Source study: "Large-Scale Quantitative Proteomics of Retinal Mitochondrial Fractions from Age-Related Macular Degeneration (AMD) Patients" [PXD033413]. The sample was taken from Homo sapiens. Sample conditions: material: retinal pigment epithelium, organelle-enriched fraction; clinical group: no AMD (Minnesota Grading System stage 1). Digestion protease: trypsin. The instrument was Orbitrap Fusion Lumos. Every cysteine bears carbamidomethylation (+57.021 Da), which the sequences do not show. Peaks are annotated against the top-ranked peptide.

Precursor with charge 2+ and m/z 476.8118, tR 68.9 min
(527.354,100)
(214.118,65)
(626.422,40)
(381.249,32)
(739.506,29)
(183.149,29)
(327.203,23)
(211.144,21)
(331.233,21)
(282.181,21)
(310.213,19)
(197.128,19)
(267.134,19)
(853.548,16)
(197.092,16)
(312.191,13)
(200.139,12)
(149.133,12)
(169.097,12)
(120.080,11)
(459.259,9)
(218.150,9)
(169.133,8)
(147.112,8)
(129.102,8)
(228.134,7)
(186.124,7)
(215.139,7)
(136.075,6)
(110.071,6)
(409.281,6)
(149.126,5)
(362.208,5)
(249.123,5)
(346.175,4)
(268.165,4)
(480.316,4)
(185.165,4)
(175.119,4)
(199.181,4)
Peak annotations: 129.102 (y1-H2O), 147.112 (y1), 169.133 (int VP-CO), 186.124 (a2), 197.092 (b2-NH3), 197.128 (int VP), 200.139 (y2-H2O), 214.118 (b2), 218.150 (y2), 228.134 (int NI), 310.213 (int IVP), 327.203 (b3), 331.233 (y3), 381.249 (int PVIA), 409.281 (int IVPV), 527.354 (y5), 626.422 (y6), 739.506 (y7), 853.548 (y8)
Peptide call: VNIVPVIAK (99%)
Elemental formula: C45H81N11O11; Calculated mass: 951.6117 Da; Backbone bonds with an ion: 7 of 8; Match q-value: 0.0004; Neutral mass: 951.609 Da